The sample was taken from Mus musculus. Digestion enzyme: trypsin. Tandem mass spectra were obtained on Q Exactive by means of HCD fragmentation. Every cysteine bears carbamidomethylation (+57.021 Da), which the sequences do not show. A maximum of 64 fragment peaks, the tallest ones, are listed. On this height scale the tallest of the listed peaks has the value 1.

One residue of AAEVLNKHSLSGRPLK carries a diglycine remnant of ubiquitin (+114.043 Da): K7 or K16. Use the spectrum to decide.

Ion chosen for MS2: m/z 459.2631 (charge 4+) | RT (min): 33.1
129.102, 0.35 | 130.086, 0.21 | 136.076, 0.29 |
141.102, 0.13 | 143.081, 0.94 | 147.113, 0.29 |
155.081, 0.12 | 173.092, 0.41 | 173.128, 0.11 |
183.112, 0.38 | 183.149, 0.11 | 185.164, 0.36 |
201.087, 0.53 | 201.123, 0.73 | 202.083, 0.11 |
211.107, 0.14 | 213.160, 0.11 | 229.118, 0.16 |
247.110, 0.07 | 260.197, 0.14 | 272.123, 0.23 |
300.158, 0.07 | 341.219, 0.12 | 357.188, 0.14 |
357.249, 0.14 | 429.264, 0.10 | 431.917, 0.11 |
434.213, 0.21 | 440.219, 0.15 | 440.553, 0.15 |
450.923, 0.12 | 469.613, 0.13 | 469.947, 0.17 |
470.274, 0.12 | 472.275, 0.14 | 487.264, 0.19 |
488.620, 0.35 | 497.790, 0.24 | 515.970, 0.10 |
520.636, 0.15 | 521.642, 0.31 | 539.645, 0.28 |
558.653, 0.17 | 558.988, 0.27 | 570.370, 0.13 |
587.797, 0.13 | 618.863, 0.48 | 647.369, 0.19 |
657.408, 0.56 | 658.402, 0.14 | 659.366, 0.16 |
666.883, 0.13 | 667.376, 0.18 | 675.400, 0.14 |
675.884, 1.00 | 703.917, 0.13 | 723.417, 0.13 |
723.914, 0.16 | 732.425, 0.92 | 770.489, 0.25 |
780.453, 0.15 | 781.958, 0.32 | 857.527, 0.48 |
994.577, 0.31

The modification is assigned to K7: AAEVLNK[GG]HSLSGRPLK. The evidence from y6 at 657.408, y8 at 857.527 and y9 at 994.577 fits K7 and not K16.

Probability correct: 0.99
Annotation:
y1-H2O 129.102
y1-NH3 130.086
b2 143.081
y1 147.113
AE-CO internal 173.092
SL-CO internal 173.128
SL-H2O internal 183.112
VL-CO internal 185.164
AE internal 201.087
SL internal 201.123
EV-H2O internal 211.107
VL internal 213.160
EV internal 229.118
y2 260.197
b3 272.123
AEV internal 300.158
NK[GG] internal 357.188
y3 357.249
y8^2 429.264
y11^3 450.923
LNK[GG] internal 470.274
y12^3 488.620
y9^2 497.790
y13^3 521.642
y5 570.370
y10^2 618.863
y6 657.408
y11-H2O^2 666.883
y11-NH3^2 667.376
y11^2 675.884
y12-H2O^2 723.417
y12-NH3^2 723.914
y12^2 732.425
y7 770.489
y13^2 781.958
y8 857.527
y9 994.577